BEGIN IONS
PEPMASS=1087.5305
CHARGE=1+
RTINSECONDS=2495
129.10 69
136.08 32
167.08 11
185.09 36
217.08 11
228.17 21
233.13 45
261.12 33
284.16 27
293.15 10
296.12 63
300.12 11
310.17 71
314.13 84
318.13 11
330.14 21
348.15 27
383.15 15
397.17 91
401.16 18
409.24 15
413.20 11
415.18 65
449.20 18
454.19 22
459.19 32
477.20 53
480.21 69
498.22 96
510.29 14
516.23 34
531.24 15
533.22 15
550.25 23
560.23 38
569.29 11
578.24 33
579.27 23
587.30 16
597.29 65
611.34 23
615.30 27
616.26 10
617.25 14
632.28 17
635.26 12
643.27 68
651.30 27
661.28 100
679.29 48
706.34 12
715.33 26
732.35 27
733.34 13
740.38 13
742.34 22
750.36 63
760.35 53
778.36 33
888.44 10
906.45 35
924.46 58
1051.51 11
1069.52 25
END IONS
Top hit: YPSETTVKY
Confidence in the match: confident
PTMs: none; Formula: C50H74N10O17; Calculated monoisotopic mass: 1086.5233 Da; Backbone bonds with an ion: 8 of 8; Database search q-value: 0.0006; Protein match: Laminin subunit gamma-1 (LAMC1, P11047); Protein positions: 615-623; Neutral mass: 1086.523 Da
Labelled peaks: 661.28 is b_6-H2O; 314.13 is int PSE; 310.17 is y_2; 415.18 is int PSET; 296.12 is int PSE-H2O; 750.36 is a_7; 924.46 is y_8; 760.35 is b_7-H2O; 477.20 is b_4; 679.29 is b_6; 233.13 is a_2; 560.23 is b_5-H2O; 906.45 is b_8; 516.23 is int PSETT; 261.12 is b_2; 778.36 is b_7; 578.24 is b_5; 459.19 is b_4-H2O; 136.08 is Y immonium; 651.30 is a_6; 615.30 is int PSETTV; 348.15 is b_3; 1069.52 is precursor-H2O; 550.25 is a_5; 611.34 is y_5; 449.20 is a_4; 409.24 is y_3; 510.29 is y_4; 740.38 is y_6; 318.13 is int SET; 300.12 is int SET-H2O; 888.44 is b_8-H2O

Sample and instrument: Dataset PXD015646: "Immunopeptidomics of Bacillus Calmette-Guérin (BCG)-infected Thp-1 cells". Conditions of this sample: organism: Homo sapiens infected with Mycobacterium bovis BCG; strain: THP-1; material: macrophage-like cells (PMA-differentiated); treatment: infection with BCG-GFP; extract: HLA class I-bound peptides (W6/32 immunoprecipitation); fraction: pooled even HPLC fractions. The experiment did not involve protease digestion of the sample. Mass spectrometer used: Orbitrap Fusion Lumos.